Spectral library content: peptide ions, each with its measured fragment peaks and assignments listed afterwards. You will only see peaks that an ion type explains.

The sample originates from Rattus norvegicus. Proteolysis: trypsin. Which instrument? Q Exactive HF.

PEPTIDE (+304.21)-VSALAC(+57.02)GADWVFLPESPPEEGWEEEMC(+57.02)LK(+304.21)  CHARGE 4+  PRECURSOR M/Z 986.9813
    1149.589=1000 "b9+"
    1937.892=898 "y13+"
    159.091=659 "imm W"
    746.473=609 "b5+"
    1335.670=487 "b10+"
    451.320=437 "y1+"
    724.434=337 "y3+"
    675.436=315 "b4+"
    1034.562=309 "b8+"
    2251.021=250 "y16+"
    564.404=240 "y2+"
    906.503=230 "b6+"
    1434.737=209 "b11+"
    855.474=193 "y4+"
    404.123=174 "C(+57.02)GAD internal"
    963.524=158 "b7+"
    1113.560=104 "y6+"
    1840.839=104 "y12+"
    984.517=101 "y5+"
    1307.674=98 "a10+"
    562.352=95 "b3+"
    1242.602=94 "y7+"
    1581.804=93 "b12+"
    1485.703=88 "y9+"
    2024.925=87 "y14+"
    314.135=76 "PES internal"
    1919.882=75 "y13-H2O+"
    404.283=74 "b1+"
    453.198=70 "PPEE internal"
    227.102=60 "PE internal"
    2233.010=52 "y16-H2O+"
    120.081=51 "imm F"
    324.155=50 "PPE internal"
    302.113=48 "DW internal"
    1694.889=41 "b13+"
    1428.681=37 "y8+"
    274.119=34 "DW-CO internal"
    637.283=32 "PESPPE internal"
    696.298=32 "PPEEGW internal"
    510.220=30 "PPEEG internal"
    1614.746=29 "y10+"
    259.092=28 "EE internal"
    411.187=26 "PESP internal"
    296.124=25 "PES-H2O internal"
Assignment confidence: near certain

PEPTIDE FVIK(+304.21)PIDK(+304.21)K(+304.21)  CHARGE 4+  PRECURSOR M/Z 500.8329
    1208.786=1000 "y5+"
    120.081=575 "imm F"
    219.149=565 "a2+"
    247.144=358 "b2+"
    305.214=335 "cleaved tag"
    998.649=290 "y3+"
    546.394=170 "IK(+304.21) internal"
    1111.733=154 "y4+"
    451.320=119 "y1+"
    883.622=112 "y2+"
    1641.088=84 "y6+"
    183.149=81 "PI-CO internal"
    792.530=63 "b4+"
    1754.172=51 "y7+"
    645.461=44 "VIK(+304.21) internal"
    758.474=33 "K(+304.21)PID internal"
    360.228=21 "b3+"
    518.398=21 "IK(+304.21)-CO internal"
    211.144=15 "PI internal"
    433.309=15 "y1-H2O+"
    326.171=12 "PID internal"
Assignment confidence: near certain